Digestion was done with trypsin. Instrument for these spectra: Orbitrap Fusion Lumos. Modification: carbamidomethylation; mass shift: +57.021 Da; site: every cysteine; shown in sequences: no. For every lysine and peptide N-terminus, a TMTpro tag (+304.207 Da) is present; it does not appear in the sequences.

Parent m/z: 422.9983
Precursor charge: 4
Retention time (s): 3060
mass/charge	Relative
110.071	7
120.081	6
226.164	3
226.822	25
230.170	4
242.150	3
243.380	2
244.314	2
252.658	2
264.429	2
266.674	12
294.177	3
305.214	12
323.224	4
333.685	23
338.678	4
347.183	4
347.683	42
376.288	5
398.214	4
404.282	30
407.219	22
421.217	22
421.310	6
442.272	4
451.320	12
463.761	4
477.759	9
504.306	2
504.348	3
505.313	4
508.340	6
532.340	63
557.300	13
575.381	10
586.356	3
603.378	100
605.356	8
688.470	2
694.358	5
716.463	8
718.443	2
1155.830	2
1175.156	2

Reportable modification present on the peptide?
Yes, this peptide has deamidation on N2.

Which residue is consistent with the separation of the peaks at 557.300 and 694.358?
The distance between the peaks is 137.058, which fits the residue mass of histidine (H), 137.059.

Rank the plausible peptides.
HN[Deamidated]HFLLNGK (confidence 99%)

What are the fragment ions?
110.07 -> Imm-H, 120.08 -> Imm-F, 226.16 -> y1++, 305.21 -> tag ion, 338.68 -> b3-H2O++, 347.68 -> b3++, 421.22 -> b4++, 442.27 -> b1+, 451.32 -> y1+, 477.76 -> b5++, 508.34 -> y2+, 557.30 -> b2+, 605.36 -> y3-NH3+, 694.36 -> b3+, 718.44 -> y4-NH3+